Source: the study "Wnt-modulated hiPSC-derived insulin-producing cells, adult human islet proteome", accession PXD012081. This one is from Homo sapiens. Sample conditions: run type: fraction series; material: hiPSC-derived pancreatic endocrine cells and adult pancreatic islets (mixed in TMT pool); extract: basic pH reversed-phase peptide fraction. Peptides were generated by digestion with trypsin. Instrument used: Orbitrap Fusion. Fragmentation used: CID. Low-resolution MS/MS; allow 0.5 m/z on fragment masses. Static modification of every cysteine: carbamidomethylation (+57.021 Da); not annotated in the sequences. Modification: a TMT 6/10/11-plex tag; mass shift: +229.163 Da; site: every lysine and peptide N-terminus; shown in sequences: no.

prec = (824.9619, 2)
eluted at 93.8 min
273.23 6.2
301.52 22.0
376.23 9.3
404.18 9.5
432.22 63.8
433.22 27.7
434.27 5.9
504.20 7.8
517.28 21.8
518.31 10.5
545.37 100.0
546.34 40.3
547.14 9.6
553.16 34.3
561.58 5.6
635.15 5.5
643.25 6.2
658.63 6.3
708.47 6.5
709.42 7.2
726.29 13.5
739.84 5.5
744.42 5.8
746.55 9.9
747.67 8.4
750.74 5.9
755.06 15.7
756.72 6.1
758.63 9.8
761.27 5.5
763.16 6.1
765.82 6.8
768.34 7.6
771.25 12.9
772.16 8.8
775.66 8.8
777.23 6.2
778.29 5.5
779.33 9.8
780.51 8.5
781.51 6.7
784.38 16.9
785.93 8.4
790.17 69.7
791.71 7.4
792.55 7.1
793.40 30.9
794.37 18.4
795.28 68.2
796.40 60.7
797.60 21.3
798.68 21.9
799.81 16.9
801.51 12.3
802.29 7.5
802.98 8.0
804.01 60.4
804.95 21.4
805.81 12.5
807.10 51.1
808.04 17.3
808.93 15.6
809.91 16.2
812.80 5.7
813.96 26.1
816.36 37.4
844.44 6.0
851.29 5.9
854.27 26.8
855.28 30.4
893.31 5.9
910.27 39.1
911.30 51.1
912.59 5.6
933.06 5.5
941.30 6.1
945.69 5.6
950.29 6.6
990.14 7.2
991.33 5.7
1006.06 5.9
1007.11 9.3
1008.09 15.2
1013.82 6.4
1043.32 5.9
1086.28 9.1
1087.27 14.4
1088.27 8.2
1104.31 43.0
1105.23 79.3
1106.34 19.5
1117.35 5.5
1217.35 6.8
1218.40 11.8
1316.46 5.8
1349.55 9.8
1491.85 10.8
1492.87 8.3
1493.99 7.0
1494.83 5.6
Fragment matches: 376.23 = y_1 +K, 708.47 = y_4 +FQG, 795.28 = y_5 +S, 910.27 = y_6 +N(+0.98), 504.20 = y_7^2 +P, 1104.31 = y_8 +P, 553.16 = y_8^2, 432.22 = b_2 +AM, 545.37 = b_3 +L, 854.27 = b_6 +PPN(+0.98), 941.30 = b_7 +S, 777.23 = y_5-H2O, 893.31 = y_6-NH3, 273.23 = a_1, 404.18 = a_2, 517.28 = a_3, 546.34 = b_3 isotope
Matches: {"AMLPPN(+0.98)SFQGK": 0.98}
Modifications: deamidation on N6; Monoisotopic mass: 1647.9060 Da; Matched intensity: 29%; Backbone bonds with an ion: 7 of 10; Taxon: Homo sapiens; Observed mass: 1647.909 Da